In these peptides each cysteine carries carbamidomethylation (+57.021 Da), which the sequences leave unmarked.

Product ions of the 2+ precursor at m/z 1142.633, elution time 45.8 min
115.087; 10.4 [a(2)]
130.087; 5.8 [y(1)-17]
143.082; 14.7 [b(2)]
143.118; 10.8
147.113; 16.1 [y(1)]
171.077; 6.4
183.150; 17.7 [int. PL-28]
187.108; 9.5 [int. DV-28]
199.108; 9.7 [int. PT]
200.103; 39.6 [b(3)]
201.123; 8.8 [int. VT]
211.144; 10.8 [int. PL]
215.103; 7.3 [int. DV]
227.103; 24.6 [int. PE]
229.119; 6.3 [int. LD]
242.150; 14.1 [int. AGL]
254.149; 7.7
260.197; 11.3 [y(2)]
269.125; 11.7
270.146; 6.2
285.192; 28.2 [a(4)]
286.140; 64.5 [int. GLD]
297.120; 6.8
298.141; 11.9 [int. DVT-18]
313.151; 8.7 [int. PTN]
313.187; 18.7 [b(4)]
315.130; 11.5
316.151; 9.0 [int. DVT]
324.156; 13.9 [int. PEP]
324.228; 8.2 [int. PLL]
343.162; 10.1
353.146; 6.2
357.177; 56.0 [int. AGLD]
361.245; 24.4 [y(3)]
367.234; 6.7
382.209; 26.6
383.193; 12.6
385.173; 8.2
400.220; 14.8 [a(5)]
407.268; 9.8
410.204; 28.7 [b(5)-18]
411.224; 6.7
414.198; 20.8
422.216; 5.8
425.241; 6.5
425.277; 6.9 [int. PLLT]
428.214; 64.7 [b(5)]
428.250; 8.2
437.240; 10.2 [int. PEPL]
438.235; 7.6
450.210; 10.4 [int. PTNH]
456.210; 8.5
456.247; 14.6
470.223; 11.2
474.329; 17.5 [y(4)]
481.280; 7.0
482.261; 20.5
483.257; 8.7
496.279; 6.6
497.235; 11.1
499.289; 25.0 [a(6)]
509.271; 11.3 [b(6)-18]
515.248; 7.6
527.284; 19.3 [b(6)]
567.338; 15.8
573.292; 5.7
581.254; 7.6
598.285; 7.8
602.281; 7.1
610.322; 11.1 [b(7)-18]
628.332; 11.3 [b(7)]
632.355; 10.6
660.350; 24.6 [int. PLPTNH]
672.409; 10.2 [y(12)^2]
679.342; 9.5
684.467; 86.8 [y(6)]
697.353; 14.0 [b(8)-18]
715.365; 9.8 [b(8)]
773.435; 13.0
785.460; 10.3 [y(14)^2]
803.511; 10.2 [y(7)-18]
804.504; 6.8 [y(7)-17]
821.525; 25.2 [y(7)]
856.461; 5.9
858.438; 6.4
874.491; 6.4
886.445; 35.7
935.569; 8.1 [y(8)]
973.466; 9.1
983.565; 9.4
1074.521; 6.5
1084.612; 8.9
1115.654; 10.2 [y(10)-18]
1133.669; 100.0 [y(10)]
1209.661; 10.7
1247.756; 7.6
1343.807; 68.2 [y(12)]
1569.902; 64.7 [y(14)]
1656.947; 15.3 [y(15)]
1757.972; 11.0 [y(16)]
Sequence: AAGLDVTSPEPLPTNHPLLTLK, 99%
PTMs: none | Molecular formula: C103H170N26O32 | Matched intensity: 71% | Cleavages seen: 16 of 21 | Protein match: Glyoxylate reductase/hydroxypyruvate reductase (GRHPR, Q9UBQ7) | Residues: 265-286 | Measured neutral mass: 2283.251 Da

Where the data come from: Sample: Homo sapiens. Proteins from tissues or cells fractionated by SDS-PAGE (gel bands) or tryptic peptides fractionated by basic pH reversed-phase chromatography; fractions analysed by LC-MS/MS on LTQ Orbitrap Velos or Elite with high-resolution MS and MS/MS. Fragmentation was done with HCD.